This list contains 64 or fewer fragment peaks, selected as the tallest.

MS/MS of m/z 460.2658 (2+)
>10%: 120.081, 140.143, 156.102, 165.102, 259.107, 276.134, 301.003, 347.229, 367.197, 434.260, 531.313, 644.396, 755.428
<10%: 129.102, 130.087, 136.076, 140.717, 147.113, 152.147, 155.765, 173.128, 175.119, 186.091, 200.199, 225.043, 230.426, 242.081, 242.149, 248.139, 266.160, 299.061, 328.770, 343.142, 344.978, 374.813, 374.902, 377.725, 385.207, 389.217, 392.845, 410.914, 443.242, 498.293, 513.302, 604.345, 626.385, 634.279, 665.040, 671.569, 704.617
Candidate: FQLPSK[Lactyl]K
Certainty: strong, 90%
Mods: lactylation on K6 | Mass error: -0.5 ppm | Bonds covered: 5 of 6 | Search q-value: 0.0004 | Measured neutral mass: 918.517 Da | Order not shown by the fragments: F1-Q2
Assignments: 120.081 [imm. F] | 129.102 [y1-H2O] | 130.087 [y1-NH3] | 147.113 [y1] | 242.149 [internal QL] | 248.139 [a2] | 259.107 [b2-NH3] | 266.160 [y4^2] | 276.134 [b2] | 347.229 [y2] | 367.197 [internal PSK[Lactyl]-H2O] | 377.725 [y6-H2O^2] | 385.207 [internal PSK[Lactyl]] | 389.217 [b3] | 434.260 [y3] | 498.293 [internal LPSK[Lactyl]] | 513.302 [y4-H2O] | 531.313 [y4] | 626.385 [y5-H2O] | 644.396 [y5] | 755.428 [y6-NH3]

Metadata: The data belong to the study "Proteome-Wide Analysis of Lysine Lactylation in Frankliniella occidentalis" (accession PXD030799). Organism(s): Frankliniella sp. BIOUG14947-G11. Conditions of this sample: material: whole insect; extract: anti-lactyllysine immunoaffinity enrichment. Digestion enzyme: trypsin. Instrument and fragmentation method: Q Exactive HF, HCD.